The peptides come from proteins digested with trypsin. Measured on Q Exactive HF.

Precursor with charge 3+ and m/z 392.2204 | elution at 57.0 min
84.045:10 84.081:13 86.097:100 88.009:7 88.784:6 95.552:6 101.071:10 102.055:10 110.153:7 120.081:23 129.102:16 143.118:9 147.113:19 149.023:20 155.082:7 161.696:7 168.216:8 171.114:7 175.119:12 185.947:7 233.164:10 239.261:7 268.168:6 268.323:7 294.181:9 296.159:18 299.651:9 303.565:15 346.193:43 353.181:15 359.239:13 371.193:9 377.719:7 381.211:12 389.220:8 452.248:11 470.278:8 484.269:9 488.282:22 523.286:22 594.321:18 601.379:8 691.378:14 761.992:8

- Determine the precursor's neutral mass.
  Evaluating 3 × (m/z − 1.00728) gives 1173.639 Da.

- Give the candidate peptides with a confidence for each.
  EALGLPAAASFK
Reliability: very strong, 99%

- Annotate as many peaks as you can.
  147.113 (y1), 294.181 (y2), 381.211 (y3), 452.248 (y4), 523.286 (y5), 594.321 (y6), 691.378 (y7), 346.193 (y7(2+)), 371.193 (b4), 484.269 (b5), 129.102 (y1-H2O), 296.159 (b3-H2O), 353.181 (b4-H2O), 102.055 (a1), 143.118 (LG-CO internal), 171.114 (LG internal), 84.045 (immonium E-H2O), 84.081 (immonium K-NH3), 86.097 (immonium L/I), 120.081 (immonium F)

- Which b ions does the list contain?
  b4 and b5.

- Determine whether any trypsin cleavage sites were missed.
  Missed cleavages: none.

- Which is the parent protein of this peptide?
  Bifunctional purine biosynthesis protein ATIC (ATIC, Q0VCK0), residues 255 to 266.